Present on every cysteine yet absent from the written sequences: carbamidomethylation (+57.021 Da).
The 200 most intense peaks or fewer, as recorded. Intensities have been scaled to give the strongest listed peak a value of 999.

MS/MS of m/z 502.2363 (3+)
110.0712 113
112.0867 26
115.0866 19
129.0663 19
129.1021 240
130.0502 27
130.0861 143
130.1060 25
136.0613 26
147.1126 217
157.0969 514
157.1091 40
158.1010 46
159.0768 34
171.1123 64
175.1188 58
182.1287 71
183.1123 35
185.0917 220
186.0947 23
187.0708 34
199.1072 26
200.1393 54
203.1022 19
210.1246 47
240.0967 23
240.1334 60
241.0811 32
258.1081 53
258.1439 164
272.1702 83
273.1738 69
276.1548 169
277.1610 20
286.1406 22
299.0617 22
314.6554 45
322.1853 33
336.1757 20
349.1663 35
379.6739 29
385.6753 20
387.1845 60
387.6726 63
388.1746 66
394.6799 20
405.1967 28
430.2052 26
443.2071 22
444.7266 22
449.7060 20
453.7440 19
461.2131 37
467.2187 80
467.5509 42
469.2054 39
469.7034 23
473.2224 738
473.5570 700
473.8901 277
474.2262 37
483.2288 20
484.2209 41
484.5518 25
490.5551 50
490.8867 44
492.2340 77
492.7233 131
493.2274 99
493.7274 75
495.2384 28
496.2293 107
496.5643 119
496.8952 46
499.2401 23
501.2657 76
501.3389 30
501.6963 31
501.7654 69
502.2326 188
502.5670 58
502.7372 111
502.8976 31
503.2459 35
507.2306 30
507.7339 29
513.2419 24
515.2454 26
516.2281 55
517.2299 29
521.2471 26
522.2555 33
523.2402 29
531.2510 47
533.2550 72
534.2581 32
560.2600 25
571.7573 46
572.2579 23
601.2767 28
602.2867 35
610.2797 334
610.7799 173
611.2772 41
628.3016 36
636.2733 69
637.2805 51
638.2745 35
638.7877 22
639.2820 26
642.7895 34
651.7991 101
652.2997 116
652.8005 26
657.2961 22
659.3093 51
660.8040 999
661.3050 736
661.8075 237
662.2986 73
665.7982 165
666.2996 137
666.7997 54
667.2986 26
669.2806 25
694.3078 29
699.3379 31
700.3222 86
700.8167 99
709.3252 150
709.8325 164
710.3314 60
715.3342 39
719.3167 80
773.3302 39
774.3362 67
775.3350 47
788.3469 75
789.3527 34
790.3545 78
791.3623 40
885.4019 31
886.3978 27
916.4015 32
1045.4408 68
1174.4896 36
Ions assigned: 112.0867 is R-NH3 immonium, 129.0663 is internal-AG, 129.1021 is y1-H2O, 130.0861 is y1-NH3, 130.1060 is y1-H2O M+1, 147.1126 is y1, 157.0969 is a2, 158.1010 is a2 M+1, 159.0768 is internal-DA-CO, 171.1123 is internal-PT-CO, 185.0917 is b2, 186.0947 is b2 M+1, 187.0708 is internal-DA, 199.1072 is internal-PT, 203.1022 is y3 2+, 240.0967 is internal-EQ-H2O, 258.1081 is internal-EQ, 258.1439 is a3, 276.1548 is y2, 277.1610 is y2 M+1, 286.1406 is b3, 349.1663 is b7-H2O 2+, 387.1845 is b4, 388.1746 is y3-NH3, 405.1967 is y3, 430.2052 is internal-TRGD, 473.2224 is y13 3+, 473.5570 is y13 3+ M+1, 473.8901 is y13 3+ M+2, 474.2262 is y13 3+ M+3, 496.2293 is precursor-H2O 3+, 496.5643 is precursor-H2O 3+ M+1, 496.8952 is precursor-H2O 3+ M+2, 502.2326 is precursor 3+, 502.5670 is precursor 3+ M+1, 502.8976 is precursor 3+ M+2, 515.2454 is y4-H2O, 516.2281 is y4-NH3, 517.2299 is y4-NH3 M+1, 533.2550 is y4, 534.2581 is y4 M+1, 601.2767 is y11-H2O 2+, 610.2797 is y11 2+, 610.7799 is y11 2+ M+1, 611.2772 is y11 2+ M+2, 628.3016 is internal-PTTRGD, 651.7991 is y12-H2O 2+, 652.2997 is y12-H2O 2+ M+1, 652.8005 is y12-H2O 2+ M+2, 660.8040 is y12 2+, 661.3050 is y12 2+ M+1, 661.8075 is y12 2+ M+2, 662.2986 is y5, 700.3222 is y13-H2O 2+, 700.8167 is y13-NH3 2+, 709.3252 is y13 2+, 709.8325 is y13 2+ M+1, 710.3314 is y13 2+ M+2, 715.3342 is b7, 719.3167 is y6, 773.3302 is y7-NH3, 790.3545 is y7, 791.3623 is y7 M+1
Candidate: SPTTRGDAGEQEEK (99%)
Mods: none; Chemical formula: C59H97N19O27; Calculated monoisotopic mass: 1503.6801 Da; Error: +4.6 ppm; Matched intensity: 69%; Bond coverage: 11 of 13; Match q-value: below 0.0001; Source protein: Uncharacterized protein KIAA0513 (Kiaa0513, Q8R0A7); Species: Mus musculus; Precursor neutral mass: 1503.687 Da; Order not fixed by the main ion series: R5-D7

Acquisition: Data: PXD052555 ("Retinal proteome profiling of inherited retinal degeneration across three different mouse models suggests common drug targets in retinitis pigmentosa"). The sample is from Mus musculus. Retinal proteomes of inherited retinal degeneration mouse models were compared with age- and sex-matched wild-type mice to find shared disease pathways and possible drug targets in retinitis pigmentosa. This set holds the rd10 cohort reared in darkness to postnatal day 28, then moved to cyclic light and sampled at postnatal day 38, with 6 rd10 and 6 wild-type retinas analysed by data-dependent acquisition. The sample: material: retina; genotype: wild type; health: healthy; time: postnatal day 38; setting: dark rearing to postnatal day 28, then cyclic light rearing for 9 days; sex: male. Protein cleavage by trypsin. The spectra come from Q Exactive, and fragmentation was by HCD.